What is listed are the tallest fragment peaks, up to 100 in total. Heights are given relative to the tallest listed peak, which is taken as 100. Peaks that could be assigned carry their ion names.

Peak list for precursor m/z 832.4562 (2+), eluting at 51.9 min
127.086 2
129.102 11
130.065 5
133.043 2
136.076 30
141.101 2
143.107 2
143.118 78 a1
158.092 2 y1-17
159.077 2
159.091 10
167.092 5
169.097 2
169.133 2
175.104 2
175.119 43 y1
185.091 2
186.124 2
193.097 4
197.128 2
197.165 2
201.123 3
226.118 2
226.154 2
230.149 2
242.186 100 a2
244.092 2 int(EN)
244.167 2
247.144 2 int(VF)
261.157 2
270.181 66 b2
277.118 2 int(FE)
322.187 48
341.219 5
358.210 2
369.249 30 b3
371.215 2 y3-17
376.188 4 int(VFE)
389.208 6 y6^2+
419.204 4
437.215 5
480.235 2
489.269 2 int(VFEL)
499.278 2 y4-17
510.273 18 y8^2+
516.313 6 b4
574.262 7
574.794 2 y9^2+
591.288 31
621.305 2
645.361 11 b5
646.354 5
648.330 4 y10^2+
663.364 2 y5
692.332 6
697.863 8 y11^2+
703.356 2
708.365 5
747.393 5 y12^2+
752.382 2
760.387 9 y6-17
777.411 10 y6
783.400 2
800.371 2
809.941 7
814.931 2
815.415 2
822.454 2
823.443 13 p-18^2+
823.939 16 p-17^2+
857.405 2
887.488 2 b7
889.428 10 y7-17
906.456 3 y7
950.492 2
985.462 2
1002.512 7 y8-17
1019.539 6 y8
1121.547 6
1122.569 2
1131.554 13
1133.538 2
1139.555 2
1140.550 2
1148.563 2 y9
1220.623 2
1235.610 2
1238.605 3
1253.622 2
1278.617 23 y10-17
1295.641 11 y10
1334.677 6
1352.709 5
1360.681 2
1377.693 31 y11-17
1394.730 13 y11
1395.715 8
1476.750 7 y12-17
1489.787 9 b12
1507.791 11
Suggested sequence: [+57.0215]-LVVFELENFQGRR
Estimated confidence: 90%
Modified residues: carbamidomethylation on the N-terminus | Explained intensity: 64% | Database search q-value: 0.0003 | Protein's organism: Homo sapiens

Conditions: The sample was obtained from Homo sapiens. Sample conditions: material: lens fiber cells; extract: urea-insoluble fraction; lens region: outer nucleus. Digestion of the proteins employed trypsin. Instrument: Q Exactive, HCD.